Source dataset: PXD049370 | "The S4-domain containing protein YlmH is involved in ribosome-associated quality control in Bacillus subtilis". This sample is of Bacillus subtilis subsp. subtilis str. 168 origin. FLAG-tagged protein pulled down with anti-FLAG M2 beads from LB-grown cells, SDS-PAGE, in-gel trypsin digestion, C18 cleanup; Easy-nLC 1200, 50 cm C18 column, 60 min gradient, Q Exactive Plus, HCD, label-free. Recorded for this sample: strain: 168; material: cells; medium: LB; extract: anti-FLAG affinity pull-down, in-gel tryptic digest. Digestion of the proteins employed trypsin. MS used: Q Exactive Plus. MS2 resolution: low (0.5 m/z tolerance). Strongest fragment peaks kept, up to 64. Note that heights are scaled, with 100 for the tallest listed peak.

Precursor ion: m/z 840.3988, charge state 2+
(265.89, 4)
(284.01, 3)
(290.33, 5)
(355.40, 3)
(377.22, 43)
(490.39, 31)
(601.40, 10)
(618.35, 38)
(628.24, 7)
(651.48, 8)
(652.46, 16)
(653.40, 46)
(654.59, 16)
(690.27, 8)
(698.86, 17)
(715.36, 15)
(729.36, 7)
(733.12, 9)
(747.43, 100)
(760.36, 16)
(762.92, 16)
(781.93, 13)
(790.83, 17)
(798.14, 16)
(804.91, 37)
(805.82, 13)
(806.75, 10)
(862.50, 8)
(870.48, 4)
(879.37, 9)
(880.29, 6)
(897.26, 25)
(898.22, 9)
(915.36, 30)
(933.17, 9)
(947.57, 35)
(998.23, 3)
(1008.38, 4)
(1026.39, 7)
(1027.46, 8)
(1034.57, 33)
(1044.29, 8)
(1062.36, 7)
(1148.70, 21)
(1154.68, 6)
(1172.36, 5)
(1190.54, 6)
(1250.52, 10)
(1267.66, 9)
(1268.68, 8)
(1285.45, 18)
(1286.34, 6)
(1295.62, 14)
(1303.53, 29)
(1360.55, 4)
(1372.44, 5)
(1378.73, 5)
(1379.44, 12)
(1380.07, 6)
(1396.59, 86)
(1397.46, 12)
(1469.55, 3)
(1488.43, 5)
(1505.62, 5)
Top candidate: (+42.01)-LQTM(+15.99)NSTVEQLSDR
Match confidence: 0.75
Annotated peaks: 290.33 [y2], 377.22 [y3], 490.39 [y4], 601.40 [y5-NH3], 618.35 [y5], 628.24 [b5-H2O], 698.86 [y12^2+], 715.36 [b6-H2O], 729.36 [y6-H2O], 747.43 [y6], 762.92 [y13^2+], 947.57 [y8], 1034.57 [y9], 1148.70 [y10], 1190.54 [b10], 1295.62 [y11], 1303.53 [b11], 1378.73 [y12-H2O], 1396.59 [y12], 1397.46 [y12 13C], 1505.62 [b13]